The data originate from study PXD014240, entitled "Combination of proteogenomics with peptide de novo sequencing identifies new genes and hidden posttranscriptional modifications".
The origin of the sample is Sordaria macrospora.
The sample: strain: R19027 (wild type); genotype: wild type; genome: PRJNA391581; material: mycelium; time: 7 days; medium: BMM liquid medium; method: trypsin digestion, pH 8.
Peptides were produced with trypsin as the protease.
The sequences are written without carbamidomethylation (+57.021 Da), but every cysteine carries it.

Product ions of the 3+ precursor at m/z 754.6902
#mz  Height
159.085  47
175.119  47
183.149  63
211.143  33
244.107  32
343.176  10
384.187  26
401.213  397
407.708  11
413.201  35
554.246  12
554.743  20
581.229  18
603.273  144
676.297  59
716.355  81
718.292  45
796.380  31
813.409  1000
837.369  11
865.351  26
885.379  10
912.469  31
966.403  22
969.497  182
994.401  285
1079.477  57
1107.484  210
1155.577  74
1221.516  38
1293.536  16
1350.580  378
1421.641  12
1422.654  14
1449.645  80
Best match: AAEGHDHFEIWGVPLSDPER, 99%
Modifications: none
Calculated monoisotopic mass: 2261.0501 Da
Protein: Phosphatidylinositol transfer protein SFH5 (SMACR_03640, A0A8S8ZAY3)
Neutral mass: 2261.049 Da
Residues the ladder does not order: A1-D6, S16-D17, P18-E19
Explained peaks: y7 (813.41) | y3 (401.21) | b12 (1350.58) | b9 (994.40) | b10 (1107.48) | y9 (969.50) | y5 (603.27) | y6 (716.36) | b13 (1449.65) | y10 (1155.58) | int PL-CO (183.15) | y1 (175.12) | b7 (718.29) | int PLSD (413.20) | int PL (211.14) | int WG (244.11) | y7-NH3 (796.38) | y8 (912.47) | y3-NH3 (384.19) | b8 (865.35) | a9 (966.40) | b6 (581.23) | b10^2 (554.25) | int WGV (343.18)